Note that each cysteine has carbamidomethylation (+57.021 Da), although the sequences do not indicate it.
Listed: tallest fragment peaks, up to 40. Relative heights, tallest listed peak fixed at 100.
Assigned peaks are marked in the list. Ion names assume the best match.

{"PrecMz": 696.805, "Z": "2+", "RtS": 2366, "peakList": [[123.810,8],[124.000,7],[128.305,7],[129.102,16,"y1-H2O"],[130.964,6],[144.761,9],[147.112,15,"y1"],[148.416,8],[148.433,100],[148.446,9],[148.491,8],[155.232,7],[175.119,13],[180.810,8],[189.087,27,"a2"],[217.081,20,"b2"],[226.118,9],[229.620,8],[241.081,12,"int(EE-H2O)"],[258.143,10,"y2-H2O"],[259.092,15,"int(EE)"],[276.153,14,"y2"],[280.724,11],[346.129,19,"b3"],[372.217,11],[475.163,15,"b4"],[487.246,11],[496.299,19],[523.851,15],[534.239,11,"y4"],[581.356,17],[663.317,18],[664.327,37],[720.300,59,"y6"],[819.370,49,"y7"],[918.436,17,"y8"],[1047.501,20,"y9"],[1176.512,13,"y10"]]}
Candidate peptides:
1) SEEEVVGEEEEK | 0.99
PTMs: none | Calculated mass: 1391.5940 Da | Intensity explained: 49% | Cleavages seen: 8 of 11 | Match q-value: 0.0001 | Measured neutral mass: 1391.595 Da | Residues whose order the peaks leave open: S1-E2, G7-E8

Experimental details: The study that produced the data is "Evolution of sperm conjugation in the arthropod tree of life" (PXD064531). Experimental condition: organism: Cuerna striata; material: spermatostyles (pooled from several males); extract: SDS-PAGE gel slice, in-gel tryptic digest; fraction: gel slice 3. Proteolysis was carried out with trypsin. Measured on Orbitrap Fusion Lumos.